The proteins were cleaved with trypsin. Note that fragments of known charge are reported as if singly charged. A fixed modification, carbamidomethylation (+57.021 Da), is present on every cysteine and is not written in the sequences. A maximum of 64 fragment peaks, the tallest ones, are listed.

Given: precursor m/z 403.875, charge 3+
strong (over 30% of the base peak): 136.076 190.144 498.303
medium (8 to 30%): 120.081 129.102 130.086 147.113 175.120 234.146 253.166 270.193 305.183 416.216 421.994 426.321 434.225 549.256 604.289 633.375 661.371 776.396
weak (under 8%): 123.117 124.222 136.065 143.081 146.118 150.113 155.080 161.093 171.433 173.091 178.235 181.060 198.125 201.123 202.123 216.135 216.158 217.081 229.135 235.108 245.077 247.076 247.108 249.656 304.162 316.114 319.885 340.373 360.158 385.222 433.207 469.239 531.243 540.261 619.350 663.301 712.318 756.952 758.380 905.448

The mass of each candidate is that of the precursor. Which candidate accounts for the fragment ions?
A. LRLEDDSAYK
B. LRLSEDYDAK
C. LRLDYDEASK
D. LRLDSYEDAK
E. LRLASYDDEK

Selected: C, LRLDYDEASK. How many b and y ions does each candidate match? 2 for A, 2 for B, 12 for C, 5 for D and 2 for E.

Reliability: 0.99
Peak annotations: {"498.303": "b(4)", "136.076": "imm Y", "253.166": "b(2)-NH3", "234.146": "y(2)", "147.113": "y(1)", "633.375": "a(5)", "129.102": "y(1)-H2O", "776.396": "b(6)", "305.183": "y(3)", "416.216": "y(4)-H2O", "549.256": "y(5)", "434.225": "y(4)", "661.371": "b(5)", "270.193": "b(2)", "130.086": "y(1)-NH3", "385.222": "int(RLD)", "245.077": "int(DE)", "216.135": "y(2)-H2O", "217.081": "int(DE-CO)", "712.318": "y(6)", "531.243": "y(5)-H2O", "249.656": "b(4)++", "905.448": "b(7)", "540.261": "y(9)-NH3++", "316.114": "int(DEA)", "758.380": "b(6)-H2O"}